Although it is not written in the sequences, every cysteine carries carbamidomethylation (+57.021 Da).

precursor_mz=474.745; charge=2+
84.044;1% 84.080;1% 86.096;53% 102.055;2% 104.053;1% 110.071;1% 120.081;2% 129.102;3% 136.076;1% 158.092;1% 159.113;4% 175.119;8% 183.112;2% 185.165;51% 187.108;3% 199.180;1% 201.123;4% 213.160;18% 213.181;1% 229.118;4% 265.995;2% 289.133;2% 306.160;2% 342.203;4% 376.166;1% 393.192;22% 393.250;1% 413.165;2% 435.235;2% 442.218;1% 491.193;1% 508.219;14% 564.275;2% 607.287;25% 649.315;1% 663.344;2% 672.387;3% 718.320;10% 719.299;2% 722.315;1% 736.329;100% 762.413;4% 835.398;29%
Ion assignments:
175.119,y1+ +R
306.160,y2+ +M
393.192,y3+ +S
508.219,y4+ +D
607.287,y5+ +V
736.329,y6+ +E
835.398,y7+ +V
213.160,b2+ +IV
342.203,b3+ +E
158.092,y1-NH3+
289.133,y2-NH3+
376.166,y3-NH3+
491.193,y4-NH3+
718.320,y6-H2O+
719.299,y6-NH3+
185.165,a2+
201.123,internal-VE-CO
229.118,internal-VE
84.044,Imm-E-H2O
86.096,Imm-L/I
102.055,Imm-E
104.053,Imm-M
ID: IVEVDSMR
Estimated probability: 99%
Mods: none
From protein: Arginine decarboxylase (TGME49_280700, A0A125YK43)
Residues: 329-336
Neutral mass: 947.475 Da
Order not shown by the fragments: none

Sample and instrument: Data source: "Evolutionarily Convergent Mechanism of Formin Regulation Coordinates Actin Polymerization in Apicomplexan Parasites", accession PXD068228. This one is from Toxoplasma gondii ME49. Recorded for this sample: strain: ME49; extract: in-gel tryptic digest. For digestion, trypsin was used. Analysis was carried out on Orbitrap Eclipse.